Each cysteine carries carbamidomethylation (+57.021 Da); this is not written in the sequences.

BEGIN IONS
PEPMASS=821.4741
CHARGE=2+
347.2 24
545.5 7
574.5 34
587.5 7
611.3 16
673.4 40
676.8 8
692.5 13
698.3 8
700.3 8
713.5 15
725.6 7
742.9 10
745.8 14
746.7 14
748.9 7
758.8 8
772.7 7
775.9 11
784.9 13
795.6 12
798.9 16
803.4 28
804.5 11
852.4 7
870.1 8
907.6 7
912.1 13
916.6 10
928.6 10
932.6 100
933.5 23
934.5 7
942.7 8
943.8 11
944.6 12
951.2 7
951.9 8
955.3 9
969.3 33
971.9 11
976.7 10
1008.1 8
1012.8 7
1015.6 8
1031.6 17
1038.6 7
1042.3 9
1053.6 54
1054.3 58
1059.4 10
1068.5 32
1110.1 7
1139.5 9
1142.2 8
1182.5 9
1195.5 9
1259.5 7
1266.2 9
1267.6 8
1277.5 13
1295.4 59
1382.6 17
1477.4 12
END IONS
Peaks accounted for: y3 +SLK 347.2, y5 +NI 574.5, y6 +V 673.4, y9 +DGV 944.6, y10 +S 1031.6, y12 +DL 1259.5, b6 611.3, b7 +S 698.3, b10 +DGV 969.3, b11 +V 1068.5, b12 +N 1182.5, b13 +I 1295.4, b14 +S 1382.6, b9-H2O 852.4, a13 1267.6
Top candidate: GLVIDLSDGVVNISLK (secure)
Mods: none
Chemical formula: C73H128N18O24
Calculated monoisotopic mass: 1640.9349 Da
Precursor error: -0.8 ppm
Bond coverage: 8 of 15
Observed mass: 1640.934 Da

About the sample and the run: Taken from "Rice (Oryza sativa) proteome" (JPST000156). The sample originates from Oryza sativa. Sample conditions: material: undifferentiated cultured cells; extract: tryptic digest. Enzymatic digestion was performed using trypsin. Data acquired on LTQ Orbitrap. Expect fragment mass errors of up to 0.5 m/z.